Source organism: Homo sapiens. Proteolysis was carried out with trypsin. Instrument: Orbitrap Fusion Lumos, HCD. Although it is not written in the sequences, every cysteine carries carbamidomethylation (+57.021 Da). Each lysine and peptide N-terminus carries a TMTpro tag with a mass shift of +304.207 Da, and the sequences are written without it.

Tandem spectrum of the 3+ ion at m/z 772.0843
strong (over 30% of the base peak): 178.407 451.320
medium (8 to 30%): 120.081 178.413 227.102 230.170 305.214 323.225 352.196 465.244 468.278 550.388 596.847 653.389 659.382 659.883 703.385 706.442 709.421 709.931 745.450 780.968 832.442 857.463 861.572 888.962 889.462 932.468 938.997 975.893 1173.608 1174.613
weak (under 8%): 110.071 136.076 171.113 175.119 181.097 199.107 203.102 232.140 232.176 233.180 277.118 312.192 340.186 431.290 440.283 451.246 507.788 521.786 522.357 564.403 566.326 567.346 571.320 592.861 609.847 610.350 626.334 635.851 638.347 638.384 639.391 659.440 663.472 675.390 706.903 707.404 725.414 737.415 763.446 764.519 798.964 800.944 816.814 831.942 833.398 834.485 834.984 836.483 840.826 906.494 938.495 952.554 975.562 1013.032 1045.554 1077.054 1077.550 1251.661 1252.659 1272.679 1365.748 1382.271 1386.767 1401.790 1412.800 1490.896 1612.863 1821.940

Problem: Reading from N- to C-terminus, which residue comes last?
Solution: Arginine, R.

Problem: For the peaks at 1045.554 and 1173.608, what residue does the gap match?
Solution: gap=128.054; residue=glutamine (Q); residue mass=128.059

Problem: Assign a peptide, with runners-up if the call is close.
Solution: {"FNHPEIVQLVSELEAER": 0.99}

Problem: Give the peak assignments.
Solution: 175.119 [y1]; 833.398 [y7]; 932.468 [y8]; 1045.554 [y9]; 1173.608 [y10]; 1272.679 [y11]; 566.326 [b2]; 703.385 [b3]; 352.196 [b3^2+]; 465.244 [b5^2+]; 521.786 [b6^2+]; 571.320 [b7^2+]; 1252.659 [b8-17]; 1365.748 [b9-17]; 675.390 [a3]; 110.071 [H immonium]; 120.081 [F immonium]; 305.214 [whole tag]; 1174.613 [y10 13C]